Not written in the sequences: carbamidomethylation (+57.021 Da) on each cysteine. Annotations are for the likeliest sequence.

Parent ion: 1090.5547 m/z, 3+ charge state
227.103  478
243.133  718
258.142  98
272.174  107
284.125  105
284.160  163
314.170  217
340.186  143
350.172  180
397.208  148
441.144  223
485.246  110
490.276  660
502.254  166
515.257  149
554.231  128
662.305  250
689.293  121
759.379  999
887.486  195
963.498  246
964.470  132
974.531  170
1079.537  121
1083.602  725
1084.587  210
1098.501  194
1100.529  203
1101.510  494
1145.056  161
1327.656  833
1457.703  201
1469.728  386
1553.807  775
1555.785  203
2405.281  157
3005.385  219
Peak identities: 227.10 (int PE), 243.13 (b2), 340.19 (int PEI), 515.26 (y4), 759.38 (y6), 887.49 (y7), 1083.60 (y9), 1101.51 (y18(2+)), 1327.66 (y22(2+)), 1553.81 (y13)
Sequence: LEISTAPEIINCCLTPEMLPVKPFPENR selected as M+1 [90%]
Mods: only the fixed ones; Share of listed intensity explained: 51%; Bonds covered: 8 of 27; Neutral mass: 3268.642 Da (M+1 peak); Residues the ladder does not order: L1-E2, I3-A6, P7-I10, N11-T15, P16-L19, P20-V21, P23-F24, P25-R28

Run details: Sampled organism(s): Homo sapiens. Conditions of this sample: material: colon mucosa biopsy; clinical group: rheumatoid arthritis, gastrointestinal healthy; method: label-free LC-MS/MS, Q Exactive Plus, positive DDA. The digest was prepared with trypsin. Acquired with HCD fragmentation.